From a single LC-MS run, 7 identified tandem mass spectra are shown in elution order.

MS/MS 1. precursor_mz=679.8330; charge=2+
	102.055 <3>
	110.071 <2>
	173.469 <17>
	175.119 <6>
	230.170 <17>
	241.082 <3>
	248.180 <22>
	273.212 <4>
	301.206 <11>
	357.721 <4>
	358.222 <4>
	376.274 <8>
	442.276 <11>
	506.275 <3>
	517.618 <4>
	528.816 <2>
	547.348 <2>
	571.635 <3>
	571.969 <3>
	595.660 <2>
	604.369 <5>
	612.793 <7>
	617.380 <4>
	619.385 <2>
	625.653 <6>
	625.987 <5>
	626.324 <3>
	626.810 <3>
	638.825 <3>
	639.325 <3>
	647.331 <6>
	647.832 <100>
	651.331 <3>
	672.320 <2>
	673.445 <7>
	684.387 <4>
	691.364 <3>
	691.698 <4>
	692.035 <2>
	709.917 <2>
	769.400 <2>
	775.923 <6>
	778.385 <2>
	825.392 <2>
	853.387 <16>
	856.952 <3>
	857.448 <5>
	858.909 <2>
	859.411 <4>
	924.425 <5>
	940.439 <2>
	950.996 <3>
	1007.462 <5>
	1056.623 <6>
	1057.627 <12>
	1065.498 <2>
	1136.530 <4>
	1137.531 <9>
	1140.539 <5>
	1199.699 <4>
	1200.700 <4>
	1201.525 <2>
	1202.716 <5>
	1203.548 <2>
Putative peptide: (tmt)-SGNYSDAM(ox)LR (highly likely)
Bonds covered: 4 of 9 | Protein's organism: Chaetomium thermophilum
Assignments: 647.83 precursor-64^2, 230.17 whole tag, 853.39 b6, 442.28 y4-64, 175.12 y1, 1007.46 b8-64, 924.43 b7, 506.28 y4, 651.33 b4, 825.39 a6

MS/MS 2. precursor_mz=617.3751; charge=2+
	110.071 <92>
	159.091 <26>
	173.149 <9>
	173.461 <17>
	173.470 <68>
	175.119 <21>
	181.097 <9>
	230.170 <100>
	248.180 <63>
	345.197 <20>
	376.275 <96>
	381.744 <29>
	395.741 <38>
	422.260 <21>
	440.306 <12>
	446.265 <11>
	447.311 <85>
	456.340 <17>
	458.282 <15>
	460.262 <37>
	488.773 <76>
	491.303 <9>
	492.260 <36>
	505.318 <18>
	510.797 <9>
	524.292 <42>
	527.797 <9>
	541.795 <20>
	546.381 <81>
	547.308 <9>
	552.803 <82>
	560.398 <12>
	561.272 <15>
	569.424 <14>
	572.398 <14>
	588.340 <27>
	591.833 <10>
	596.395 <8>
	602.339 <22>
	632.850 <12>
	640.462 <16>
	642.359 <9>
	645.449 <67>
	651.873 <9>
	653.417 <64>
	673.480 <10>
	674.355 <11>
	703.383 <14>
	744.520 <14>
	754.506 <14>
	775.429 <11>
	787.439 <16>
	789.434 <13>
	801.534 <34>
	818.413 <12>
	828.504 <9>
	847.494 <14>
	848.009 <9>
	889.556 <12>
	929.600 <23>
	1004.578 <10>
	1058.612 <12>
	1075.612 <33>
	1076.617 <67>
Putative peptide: (tmt)-DSEILAK(tmt) (almost certain)
Bonds covered: 5 of 6 | Protein's organism: Chaetomium thermophilum
Assignments: 230.17 whole tag, 376.28 y1, 447.31 y2, 345.20 b1, 787.44 b5, 561.27 b3, 889.56 y6, 560.40 y3, 674.36 b4, 673.48 y4

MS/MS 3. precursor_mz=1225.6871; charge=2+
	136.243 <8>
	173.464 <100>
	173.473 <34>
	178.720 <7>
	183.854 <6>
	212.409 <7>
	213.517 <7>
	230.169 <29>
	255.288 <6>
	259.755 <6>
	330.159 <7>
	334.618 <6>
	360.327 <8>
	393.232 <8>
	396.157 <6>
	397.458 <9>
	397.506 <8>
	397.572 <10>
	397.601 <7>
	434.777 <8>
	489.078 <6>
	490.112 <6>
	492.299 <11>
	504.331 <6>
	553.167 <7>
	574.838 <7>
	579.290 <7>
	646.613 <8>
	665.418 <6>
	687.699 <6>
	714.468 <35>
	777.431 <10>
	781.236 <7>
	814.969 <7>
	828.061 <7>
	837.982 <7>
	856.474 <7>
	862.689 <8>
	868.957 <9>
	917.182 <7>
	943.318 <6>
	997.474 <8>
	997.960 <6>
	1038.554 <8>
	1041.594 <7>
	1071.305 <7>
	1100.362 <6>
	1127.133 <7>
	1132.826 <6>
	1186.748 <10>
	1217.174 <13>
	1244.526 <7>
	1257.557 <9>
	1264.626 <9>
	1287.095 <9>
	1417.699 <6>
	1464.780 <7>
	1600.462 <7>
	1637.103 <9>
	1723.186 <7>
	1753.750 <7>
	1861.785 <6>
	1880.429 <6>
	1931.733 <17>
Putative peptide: (tmt)-YVGVESGVEDK(tmt)DPLQK(tmt) (highly likely)
Bonds covered: 6 of 15 | Protein's organism: Chaetomium thermophilum
Assignments: 714.47 y4, 230.17 whole tag, 1217.17 precursor-17^2, 492.30 b2, 1186.75 y6, 777.43 b5, 868.96 b12^2, 1264.63 b10, 393.23 b1, 504.33 y2

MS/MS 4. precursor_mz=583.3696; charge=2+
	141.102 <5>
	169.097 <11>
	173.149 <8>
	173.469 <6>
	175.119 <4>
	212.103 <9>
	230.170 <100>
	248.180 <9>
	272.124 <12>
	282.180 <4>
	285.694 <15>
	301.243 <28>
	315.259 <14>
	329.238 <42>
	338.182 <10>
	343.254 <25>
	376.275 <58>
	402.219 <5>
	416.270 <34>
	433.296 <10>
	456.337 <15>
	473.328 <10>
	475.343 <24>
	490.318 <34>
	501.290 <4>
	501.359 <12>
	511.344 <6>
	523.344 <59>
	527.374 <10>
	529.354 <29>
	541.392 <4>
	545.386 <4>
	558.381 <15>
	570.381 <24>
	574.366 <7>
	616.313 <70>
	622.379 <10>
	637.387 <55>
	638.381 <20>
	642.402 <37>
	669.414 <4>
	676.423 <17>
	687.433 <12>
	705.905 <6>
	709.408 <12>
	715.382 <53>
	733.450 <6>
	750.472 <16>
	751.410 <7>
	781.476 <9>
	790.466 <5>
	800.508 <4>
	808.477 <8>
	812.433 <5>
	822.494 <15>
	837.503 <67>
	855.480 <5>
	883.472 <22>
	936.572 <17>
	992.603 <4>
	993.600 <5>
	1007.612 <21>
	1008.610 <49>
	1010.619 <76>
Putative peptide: (tmt)-VSIFGGK(tmt) (almost certain)
Bonds covered: 6 of 6 | Protein's organism: Chaetomium thermophilum
Assignments: 230.17 whole tag, 837.50 y6, 376.28 y1, 637.39 y4, 329.24 b1, 416.27 b2, 490.32 y3, 529.35 b3, 301.24 a1, 676.42 b4, 750.47 y5, 501.36 a3, 433.30 y2, 574.37 precursor-18^2, 733.45 b5, 511.34 b3-18, 790.47 b6
Probably mixed in: (tmt)-GDVDVPALEM(ox)VK(tmt) (3+, m/z 582.99): 402.22 b2, 475.34 y2, 501.29 b3, 616.31 b4, 622.38 y3, 715.38 b5, 812.43 b6, 883.47 b7

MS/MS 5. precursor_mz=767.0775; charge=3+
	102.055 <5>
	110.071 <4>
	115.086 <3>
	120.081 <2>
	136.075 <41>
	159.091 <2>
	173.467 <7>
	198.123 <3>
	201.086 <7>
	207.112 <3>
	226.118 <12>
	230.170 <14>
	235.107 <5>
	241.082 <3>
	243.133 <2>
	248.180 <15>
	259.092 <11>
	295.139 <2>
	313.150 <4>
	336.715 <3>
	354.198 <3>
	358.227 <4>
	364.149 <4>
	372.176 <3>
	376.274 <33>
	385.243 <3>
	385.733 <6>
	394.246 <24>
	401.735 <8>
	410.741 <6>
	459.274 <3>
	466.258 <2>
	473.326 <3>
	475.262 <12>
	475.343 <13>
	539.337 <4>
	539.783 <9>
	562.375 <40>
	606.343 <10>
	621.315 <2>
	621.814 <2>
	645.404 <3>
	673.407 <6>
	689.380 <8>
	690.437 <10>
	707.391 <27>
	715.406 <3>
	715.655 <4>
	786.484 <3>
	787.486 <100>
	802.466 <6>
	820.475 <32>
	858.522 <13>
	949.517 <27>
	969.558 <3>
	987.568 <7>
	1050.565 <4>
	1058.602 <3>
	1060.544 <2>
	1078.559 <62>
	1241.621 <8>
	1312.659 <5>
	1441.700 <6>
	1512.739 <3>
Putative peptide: (tmt)-QTFTIEEYAEAPQSVK(tmt) (almost certain)
Bonds covered: 15 of 15 | Protein's organism: Chaetomium thermophilum
Assignments: 787.49 y5, 1078.56 b7, 136.08 Imm-Y, 562.38 y3, 376.27 y1, 820.48 b5, 707.39 b4, 949.52 b6, 394.25 y5^2, 230.17 whole tag, 475.34 y2, 858.52 y6, 226.12 PQ internal, 259.09 EE internal, 690.44 y4, 606.34 b3, 1241.62 b8, 689.38 b4-18, 201.09 AE internal, 987.57 y7, 1441.70 b10, 802.47 b5-18, 385.73 y5-17^2, 673.41 y4-17, 1312.66 b9, 235.11 YA internal, 102.06 Imm-E, 364.15 EYA internal, 313.15 PQS internal, 1050.57 a7, 358.23 b1, 1058.60 y8, 336.72 y4-18^2, 459.27 b2, 198.12 PQ-28 internal, 969.56 y7-18, 1512.74 b11, 207.11 YA-28 internal, 241.08 EE-18 internal, 372.18 IEE internal, 385.24 y5-18^2, 120.08 Imm-F, 243.13 IE internal, 1060.54 b7-18, 295.14 PQS-18 internal

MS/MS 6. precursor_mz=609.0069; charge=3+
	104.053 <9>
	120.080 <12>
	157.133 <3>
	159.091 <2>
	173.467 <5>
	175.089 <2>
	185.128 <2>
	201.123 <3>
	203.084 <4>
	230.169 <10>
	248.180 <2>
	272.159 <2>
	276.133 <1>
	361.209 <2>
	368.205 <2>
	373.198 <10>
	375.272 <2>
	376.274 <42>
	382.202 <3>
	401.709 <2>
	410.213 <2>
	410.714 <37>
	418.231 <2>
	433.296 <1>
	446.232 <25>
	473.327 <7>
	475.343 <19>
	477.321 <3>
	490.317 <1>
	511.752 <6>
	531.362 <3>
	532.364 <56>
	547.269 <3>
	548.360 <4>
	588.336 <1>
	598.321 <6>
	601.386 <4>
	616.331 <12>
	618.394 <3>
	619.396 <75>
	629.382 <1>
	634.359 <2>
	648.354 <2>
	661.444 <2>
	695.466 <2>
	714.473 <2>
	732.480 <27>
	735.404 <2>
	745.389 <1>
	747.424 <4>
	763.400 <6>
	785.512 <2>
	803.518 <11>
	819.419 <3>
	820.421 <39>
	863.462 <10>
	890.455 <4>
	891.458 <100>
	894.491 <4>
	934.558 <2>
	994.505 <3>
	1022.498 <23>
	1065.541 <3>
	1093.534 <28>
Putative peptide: (tmt)-MGPTFGAMALSGVK(tmt) (almost certain)
Bonds covered: 12 of 13 | Protein's organism: Chaetomium thermophilum
Assignments: 891.46 b7, 619.40 y4, 532.36 y3, 376.27 y1, 820.42 b6, 1093.53 b9, 732.48 y5, 1022.50 b8, 475.34 y2, 120.08 Imm-F, 616.33 b4, 803.52 y6, 230.17 whole tag, 863.46 a7, 104.05 Imm-M, 763.40 b5, 598.32 b4-18, 601.39 y4-18, 203.08 AM internal, 157.13 AL-28 internal, 994.51 a8, 1065.54 a9, 201.12 LS internal, 735.40 a5, 714.47 y5-18, 785.51 y6-18, 185.13 AL internal, 418.23 b2, 361.21 b1, 175.09 AM-28 internal, 272.16 ALS internal, 934.56 y7, 745.39 b5-18, 276.13 FGA internal, 588.34 a4

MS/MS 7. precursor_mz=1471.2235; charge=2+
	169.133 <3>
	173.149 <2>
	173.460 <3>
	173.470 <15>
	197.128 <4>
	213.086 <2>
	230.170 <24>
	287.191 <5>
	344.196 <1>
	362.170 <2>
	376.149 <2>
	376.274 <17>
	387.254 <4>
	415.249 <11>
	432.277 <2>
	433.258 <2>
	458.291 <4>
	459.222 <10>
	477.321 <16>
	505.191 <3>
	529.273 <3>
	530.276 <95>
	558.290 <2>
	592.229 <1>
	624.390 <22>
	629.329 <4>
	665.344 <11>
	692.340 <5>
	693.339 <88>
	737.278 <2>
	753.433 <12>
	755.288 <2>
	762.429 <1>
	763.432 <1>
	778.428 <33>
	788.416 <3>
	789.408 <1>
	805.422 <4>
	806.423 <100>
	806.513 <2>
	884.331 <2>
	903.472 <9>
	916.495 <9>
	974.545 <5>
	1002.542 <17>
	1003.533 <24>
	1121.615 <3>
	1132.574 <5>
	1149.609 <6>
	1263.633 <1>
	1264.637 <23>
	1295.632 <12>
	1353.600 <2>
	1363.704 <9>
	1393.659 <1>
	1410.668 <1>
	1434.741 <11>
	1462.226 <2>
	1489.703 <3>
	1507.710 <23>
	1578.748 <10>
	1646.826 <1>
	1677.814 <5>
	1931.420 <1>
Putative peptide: (tmt)-GQDYLPVFDVAPDYESYEFTK(tmt) (almost certain)
Bonds covered: 20 of 20 | Protein's organism: Chaetomium thermophilum
Assignments: 806.42 b5, 530.28 b3, 693.34 b4, 778.43 a5, 230.17 whole tag, 1003.53 y6, 1264.64 b9, 1507.71 y10, 624.39 y3, 1002.54 b7, 376.27 y1, 477.32 y2, 1295.63 y8, 753.43 y4, 1434.74 b11, 665.34 a4, 415.25 b2, 459.22 PVFD internal, 1578.75 y11, 916.50 y5, 1363.70 b10, 903.47 b6, 1149.61 b8, 1132.57 y7, 974.55 a7, 1677.81 y12, 287.19 b1, 629.33 PVFDVA internal, 387.25 a2, 197.13 PV internal, 1121.62 a8, 169.13 PV-28 internal, 505.19 PDYE internal, 1489.70 y10-18, 788.42 b5-18, 558.29 PVFDV internal, 213.09 PD internal, 376.15 PDY internal, 1462.23 precursor-18^2, 362.17 VFD internal, 755.29 PDYESY internal, 344.20 PVF internal, 1646.83 b13, 1410.67 y9

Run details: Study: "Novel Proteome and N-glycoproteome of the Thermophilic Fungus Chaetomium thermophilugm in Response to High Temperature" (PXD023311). The sample material stems from Thermochaetoides thermophila. Digested with trypsin. Mass spectrometer: Q Exactive Plus. Fragmentation method: HCD.